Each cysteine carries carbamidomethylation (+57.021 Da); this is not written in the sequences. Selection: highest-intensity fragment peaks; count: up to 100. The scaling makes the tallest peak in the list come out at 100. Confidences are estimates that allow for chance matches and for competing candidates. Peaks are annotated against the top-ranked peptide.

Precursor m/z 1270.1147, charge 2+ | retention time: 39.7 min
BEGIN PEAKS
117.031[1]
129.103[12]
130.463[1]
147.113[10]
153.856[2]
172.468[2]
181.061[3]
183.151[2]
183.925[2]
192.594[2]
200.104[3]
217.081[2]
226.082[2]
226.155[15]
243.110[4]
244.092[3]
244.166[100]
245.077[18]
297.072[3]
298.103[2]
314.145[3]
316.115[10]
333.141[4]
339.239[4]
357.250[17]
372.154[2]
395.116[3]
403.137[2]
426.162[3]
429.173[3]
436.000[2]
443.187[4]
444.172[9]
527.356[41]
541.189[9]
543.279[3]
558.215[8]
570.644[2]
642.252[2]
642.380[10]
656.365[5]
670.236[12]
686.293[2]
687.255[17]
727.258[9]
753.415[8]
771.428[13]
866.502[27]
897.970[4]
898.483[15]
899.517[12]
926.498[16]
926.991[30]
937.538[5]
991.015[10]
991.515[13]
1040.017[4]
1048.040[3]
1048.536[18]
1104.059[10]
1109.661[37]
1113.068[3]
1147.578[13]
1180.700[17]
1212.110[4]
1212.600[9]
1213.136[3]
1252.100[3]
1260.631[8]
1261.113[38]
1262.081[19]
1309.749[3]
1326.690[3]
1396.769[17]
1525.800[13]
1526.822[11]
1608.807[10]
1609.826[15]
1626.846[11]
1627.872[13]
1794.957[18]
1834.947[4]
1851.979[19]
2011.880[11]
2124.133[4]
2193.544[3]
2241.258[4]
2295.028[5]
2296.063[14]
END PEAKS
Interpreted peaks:
y1	147.11
y2	244.17
y3	357.25
y5	527.36
y6	642.38
y7	771.43
y8	899.52
y10	1109.66
y11	1180.70
y12	1309.75
y13	1396.77
y14	1525.80
y15	1626.85
y17	1794.96
y17(2+)	897.97
y18	1851.98
y18(2+)	926.50
y19(2+)	991.02
y20(2+)	1048.04
y22(2+)	1147.58
y23(2+)	1212.11
b2	245.08
b3	316.12
b4	444.17
b5	558.22
b6	687.26
b19	2011.88
b22	2295.03
y1-H2O	129.10
y2-H2O	226.16
y3-H2O	339.24
y7-H2O	753.42
y15-NH3	1609.83
y18-NH3	1834.95
b3-H2O	298.10
b4-H2O	426.16
b5-NH3	541.19
b6-NH3	670.24
b7-NH3	727.26
a2	217.08
prec-H2O(2+)	1260.63
prec-NH3(2+)	1261.11
internal-AQ	200.10
internal-NE-H2O	226.08
internal-QN	243.11
internal-NE	244.09
internal-AQN	314.15
internal-QNE	372.15
internal-QNEG	429.17
internal-EAQN	443.19
y19(2+) isotope	991.52
y20(2+) isotope	1048.54
Peptide candidates:
#1 DEAQNEGPATESEAPLKEDGLLPK isolated at M+1, probability 90%
Modifications: none
Calculated mass: 2537.2133 Da
Share of listed intensity explained: 74%
Bonds covered: 20 of 23
Protein match: Cell cycle and apoptosis regulator protein 2 (CCAR2, Q8N163)
Location: 600-623
Protein's organism: Homo sapiens

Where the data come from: The biological source of the sample is Homo sapiens. The proteins underwent trypsin digestion. Fragmentation = HCD.